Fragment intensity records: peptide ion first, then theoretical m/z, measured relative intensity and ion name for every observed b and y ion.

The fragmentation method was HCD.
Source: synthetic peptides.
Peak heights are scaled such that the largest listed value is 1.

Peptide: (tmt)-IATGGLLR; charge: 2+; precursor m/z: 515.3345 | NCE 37
175.1190(0.15) <y1>
288.2030(0.01) <y2>
343.2543(0.05) <b1>
401.2871(0.01) <y3>
414.2914(0.03) <b2>
458.3085(0.01) <y4>
515.3300(1.00) <y5>
572.3605(0.01) <b4>
616.3777(0.02) <y6>
629.3820(0.14) <b5>
687.4148(0.10) <y7>
742.4661(0.14) <b6>
855.5501(0.04) <b7>

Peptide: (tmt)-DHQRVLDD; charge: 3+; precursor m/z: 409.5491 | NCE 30
134.0448(0.51) <y1>
241.6317(0.22) <b2(2+)>
249.0717(0.25) <y2>
305.6609(0.10) <b3(2+)>
345.1971(0.45) <b1>
383.7115(1.00) <b4(2+)>
433.2457(0.53) <b5(2+)>
482.2561(0.23) <b2>
489.7878(0.39) <b6(2+)>
547.3012(0.89) <b7(2+)>
610.3146(0.09) <b3>
617.3253(0.17) <y5>
745.3839(0.14) <y6>

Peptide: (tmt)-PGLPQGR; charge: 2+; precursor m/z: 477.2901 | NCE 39
175.1190(0.42) <y1>
229.1295(0.01) <y4(2+)>
232.1404(0.05) <y2>
384.2444(0.27) <b2>
457.2518(0.32) <y4>
497.3285(1.00) <b3>
570.3358(0.04) <y5>
627.3573(0.13) <y6>
722.4398(0.17) <b5>

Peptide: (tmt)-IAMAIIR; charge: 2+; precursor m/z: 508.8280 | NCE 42
175.1190(0.82) <y1>
288.2030(0.08) <y2>
343.2543(0.22) <b1>
401.2871(0.03) <y3>
414.2914(0.29) <b2>
472.3242(0.05) <y4>
545.3318(0.56) <b3>
603.3647(0.07) <y5>
616.3690(1.00) <b4>
674.4018(0.26) <y6>
729.4531(0.28) <b5>

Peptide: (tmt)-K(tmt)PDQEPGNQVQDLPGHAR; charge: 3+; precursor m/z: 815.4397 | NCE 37
175.1190(0.18) <y1>
246.1561(0.05) <y2>
269.1483(0.02) <y5(2+)>
294.2177(0.12) <b1(2+)>
383.2150(0.04) <y3>
400.2575(1.00) <b3(2+)>
440.2365(0.07) <y4>
464.2868(0.15) <b4(2+)>
528.8081(0.55) <b5(2+)>
537.2892(0.54) <y5>
577.3345(0.11) <b6(2+)>
587.4281(0.44) <b1>
605.8452(0.07) <b7(2+)>
650.3733(0.86) <y6>
662.8667(0.29) <b8(2+)>
694.8551(0.10) <y13(2+)>
726.8960(0.34) <b9(2+)>
765.4002(0.21) <y7>
776.4302(0.10) <b10(2+)>
799.5078(0.23) <b3>
840.4595(0.03) <b11(2+)>
893.4588(0.43) <y8>
897.9730(0.21) <b12(2+)>
927.5664(0.10) <b4>
954.5150(0.04) <b13(2+)>
992.5272(0.27) <y9>
1056.6090(0.31) <b5>
1120.5858(0.09) <y10>
1135.6001(0.06) <b17(2+)>
1210.6832(0.03) <b7>
1234.6287(0.04) <y11>
1291.6501(0.08) <y12>
1324.7262(0.07) <b8>
1388.7029(0.30) <y13>
1452.7847(0.02) <b9>
1517.7455(0.03) <y14>
1645.8041(0.03) <y15>
1857.8838(0.05) <y17>

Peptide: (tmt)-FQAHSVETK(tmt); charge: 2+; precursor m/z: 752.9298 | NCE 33
376.2757(0.65) <y1>
377.2386(0.73) <b1>
477.3234(0.88) <y2>
505.2972(0.83) <b2>
576.3343(0.82) <b3>
606.3660(0.59) <y3>
705.4344(0.49) <y4>
713.3932(0.70) <b4>
792.4664(1.00) <y5>
800.4252(0.37) <b5>
899.4937(0.24) <b6>
929.5254(0.64) <y6>
1000.5625(0.60) <y7>
1028.5363(0.58) <b7>
1128.6211(0.33) <y8>
1129.5840(0.15) <b8>

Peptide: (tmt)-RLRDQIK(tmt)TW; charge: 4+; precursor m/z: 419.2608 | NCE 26
205.0972(0.31) <y1>
257.4993(0.83) <b4(3+)>
300.1855(0.14) <b5(3+)>
306.1448(0.31) <y2>
337.8802(0.03) <b6(3+)>
385.7454(0.17) <b4(2+)>
449.7747(0.07) <b5(2+)>
456.9662(1.00) <b7(3+)>
490.6487(0.69) <b8(3+)>
506.3167(0.34) <b6(2+)>
644.8824(0.03) <y8(2+)>
663.4027(0.17) <y3>
904.5453(0.24) <y5>

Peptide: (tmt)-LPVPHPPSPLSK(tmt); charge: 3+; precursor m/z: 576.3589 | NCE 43
337.2259(0.24) <y4(2+)>
343.2543(0.49) <b1>
376.2757(0.20) <y1>
380.7419(0.04) <y5(2+)>
387.2472(0.05) <b5(2+)>
429.2683(0.04) <y6(2+)>
440.3070(0.15) <b2>
463.3078(0.42) <y2>
477.7947(0.28) <y7(2+)>
539.3754(1.00) <b3>
576.3918(0.17) <y3>
636.4282(0.03) <b4>
673.4446(0.41) <y4>
760.4766(0.16) <y5>
773.4871(0.11) <b5>
857.5294(0.19) <y6>
954.5822(0.07) <y7>

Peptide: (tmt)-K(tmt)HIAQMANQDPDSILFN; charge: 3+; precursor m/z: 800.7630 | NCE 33
133.0608(0.07) <y1>
280.1292(0.12) <y2>
294.2177(0.01) <b1(2+)>
362.7471(0.01) <b2(2+)>
393.2133(0.02) <y3>
419.2892(0.02) <b3(2+)>
454.8077(0.02) <b4(2+)>
518.8370(0.07) <b5(2+)>
584.3572(0.08) <b6(2+)>
587.4281(0.04) <b1>
619.8758(0.11) <b7(2+)>
676.8973(0.13) <b8(2+)>
724.4870(0.02) <b2>
740.9266(0.17) <b9(2+)>
798.4401(1.00) <b10(2+)>
837.5711(0.02) <b3>
846.9664(0.02) <b11(2+)>
904.4799(0.09) <b12(2+)>
947.9959(0.11) <b13(2+)>
1004.5380(0.04) <b14(2+)>
1036.6667(0.02) <b5>
1061.0800(0.02) <b15(2+)>
1167.7073(0.01) <b6>

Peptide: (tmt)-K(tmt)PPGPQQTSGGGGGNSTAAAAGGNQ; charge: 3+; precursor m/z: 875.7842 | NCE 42
147.0764(0.18) <y1>
261.1194(0.10) <y2>
294.2177(0.05) <b1(2+)>
318.1408(0.06) <y3>
342.7441(0.02) <b2(2+)>
375.1623(0.03) <y4>
419.7812(0.09) <b4(2+)>
446.1994(0.03) <y5>
532.3369(0.16) <b6(2+)>
587.4281(1.00) <b1>
596.3661(0.22) <b7(2+)>
646.8900(0.21) <b8(2+)>
684.4809(0.04) <b2>
690.4060(0.12) <b9(2+)>
718.9167(0.11) <b10(2+)>
747.4275(0.17) <b11(2+)>
775.9382(0.15) <b12(2+)>
804.4489(0.17) <b13(2+)>
832.9597(0.21) <b14(2+)>
838.5551(0.06) <b4>
889.9811(0.15) <b15(2+)>
933.4971(0.05) <b16(2+)>
984.0210(0.04) <b17(2+)>
1063.6664(0.04) <b6>
1191.7250(0.03) <b7>
1379.8047(0.02) <b9>

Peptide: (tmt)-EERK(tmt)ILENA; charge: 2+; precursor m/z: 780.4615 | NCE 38
204.0979(0.06) <y2>
359.2128(0.23) <b1>
488.2554(0.16) <b2>
501.3109(0.25) <b4(2+)>
536.8375(0.45) <y7(2+)>
557.8528(0.36) <b5(2+)>
601.3588(0.89) <y8(2+)>
614.3949(0.40) <b6(2+)>
644.3565(0.16) <b3>
678.9162(1.00) <b7(2+)>
735.9377(0.68) <b8(2+)>
916.5665(0.14) <y6>
1001.6144(0.02) <b4>
1072.6676(0.07) <y7>
1114.6985(0.02) <b5>
1201.7102(0.13) <y8>
1227.7825(0.02) <b6>
1356.8251(0.03) <b7>

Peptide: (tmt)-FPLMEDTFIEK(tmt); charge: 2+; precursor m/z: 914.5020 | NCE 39
376.2757(0.60) <y1>
377.2386(1.00) <b1>
474.2914(0.09) <b2>
505.3183(0.34) <y2>
587.3754(0.21) <b3>
618.4024(0.23) <y3>
718.4160(0.12) <b4>
726.3863(0.03) <y10(2+)>
765.4708(0.17) <y4>
847.4586(0.06) <b5>
866.5185(0.27) <y5>
962.4855(0.19) <b6>
981.5454(0.11) <y6>
1063.5332(0.07) <b7>
1110.5880(0.08) <y7>
1210.6016(0.05) <b8>
1241.6285(0.08) <y8>
1323.6857(0.03) <b9>
1354.7125(0.03) <y9>
1451.7654(0.21) <y10>

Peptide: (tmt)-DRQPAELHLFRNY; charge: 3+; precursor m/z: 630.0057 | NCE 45
182.0812(0.23) <y1>
251.1528(1.00) <b2(2+)>
296.1241(0.05) <y2>
315.1821(0.16) <b3(2+)>
345.1971(0.77) <b1>
363.7084(0.07) <b4(2+)>
399.2270(0.14) <b5(2+)>
425.2219(0.04) <y6(2+)>
452.2252(0.09) <y3>
463.7483(0.93) <b6(2+)>
501.2982(0.43) <b2>
520.2903(0.58) <b7(2+)>
588.8198(0.40) <b8(2+)>
599.2936(0.26) <y4>
630.3302(0.12) <y10(2+)>
645.3618(0.06) <b9(2+)>
712.3777(0.32) <y5>
797.4467(0.05) <b5>
849.4366(0.17) <y6>
926.4893(0.36) <b6>
962.5207(0.06) <y7>
1039.5734(0.12) <b7>
1091.5632(0.04) <y8>
1259.6531(0.04) <y10>

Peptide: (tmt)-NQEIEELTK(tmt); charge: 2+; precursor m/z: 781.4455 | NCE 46
344.2131(0.96) <b1>
376.2757(0.33) <y1>
472.2717(0.67) <b2>
477.3234(0.22) <y2>
590.4075(0.10) <y3>
601.3143(1.00) <b3>
714.3984(0.26) <b4>
719.4501(0.03) <y4>
843.4410(0.28) <b5>
848.4927(0.04) <y5>
972.4836(0.11) <b6>